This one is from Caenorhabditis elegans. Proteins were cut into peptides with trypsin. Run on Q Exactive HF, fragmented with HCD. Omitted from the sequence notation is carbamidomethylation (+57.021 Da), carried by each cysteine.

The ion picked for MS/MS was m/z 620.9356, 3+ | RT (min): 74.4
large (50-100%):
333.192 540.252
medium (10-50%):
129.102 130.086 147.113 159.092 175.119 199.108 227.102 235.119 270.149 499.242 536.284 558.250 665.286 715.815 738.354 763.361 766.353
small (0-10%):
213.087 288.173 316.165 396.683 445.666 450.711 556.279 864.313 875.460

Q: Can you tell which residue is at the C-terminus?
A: The residue is lysine (K).

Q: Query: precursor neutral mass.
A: The neutral mass is 1859.785 Da, from (m/z − 1.00728) × 3.

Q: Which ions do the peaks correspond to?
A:
147.11,y1
333.19,y2
763.36,y6
450.71,y7²⁺
499.24,y8²⁺
864.31,b7
129.10,y1-H2O
130.09,y1-NH3
316.17,y2-NH3
540.25,b5-H3PO4
766.35,b7-H3PO4
558.25,b10-H3PO4²⁺
715.82,b13-H3PO4²⁺
199.11,internal PE-CO
227.10,internal PE
235.12,internal PH
665.29,internal PHDVTD
159.09,immonium W

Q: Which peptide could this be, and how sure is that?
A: DRNAT(+79.97)PEPHDVTDWK, probability 99%